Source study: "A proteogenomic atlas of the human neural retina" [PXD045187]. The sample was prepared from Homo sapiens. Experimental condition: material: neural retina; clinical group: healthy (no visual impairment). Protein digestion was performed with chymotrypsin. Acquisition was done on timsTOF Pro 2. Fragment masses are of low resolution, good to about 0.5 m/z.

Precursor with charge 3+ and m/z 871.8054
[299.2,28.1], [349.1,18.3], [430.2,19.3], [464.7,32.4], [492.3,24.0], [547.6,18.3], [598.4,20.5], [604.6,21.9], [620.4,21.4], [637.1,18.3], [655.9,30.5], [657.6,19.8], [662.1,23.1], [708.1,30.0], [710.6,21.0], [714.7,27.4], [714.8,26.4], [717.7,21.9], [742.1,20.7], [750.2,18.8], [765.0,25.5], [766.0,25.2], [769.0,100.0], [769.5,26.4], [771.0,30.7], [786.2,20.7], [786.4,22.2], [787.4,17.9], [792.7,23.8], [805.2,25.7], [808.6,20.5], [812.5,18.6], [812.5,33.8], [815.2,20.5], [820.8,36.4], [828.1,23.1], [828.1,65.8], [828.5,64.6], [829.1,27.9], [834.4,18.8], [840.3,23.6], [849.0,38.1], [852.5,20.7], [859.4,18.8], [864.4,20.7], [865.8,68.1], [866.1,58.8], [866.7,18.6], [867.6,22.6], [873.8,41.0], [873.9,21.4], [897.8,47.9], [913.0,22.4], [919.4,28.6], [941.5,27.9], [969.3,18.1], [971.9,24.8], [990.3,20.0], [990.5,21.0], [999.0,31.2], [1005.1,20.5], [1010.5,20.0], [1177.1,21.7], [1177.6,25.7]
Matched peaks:
  919.4 y9
  990.5 y10
  620.4 b11++
  655.9 b12++
  769.0 b14++
  812.5 b15++
  913.0 b17++
  941.5 b18++
  999.0 b19++
  1177.6 b23++
  828.1 b24+++
  865.8 parent-H2O+++
ID: VVEKAEQQKKAAIISAEGDSKAAEL
Match probability: 90%
Alternatives: none close
Modified residues: none
Chemical formula: C112H193N31O40
Monoisotopic mass: 2612.4021 Da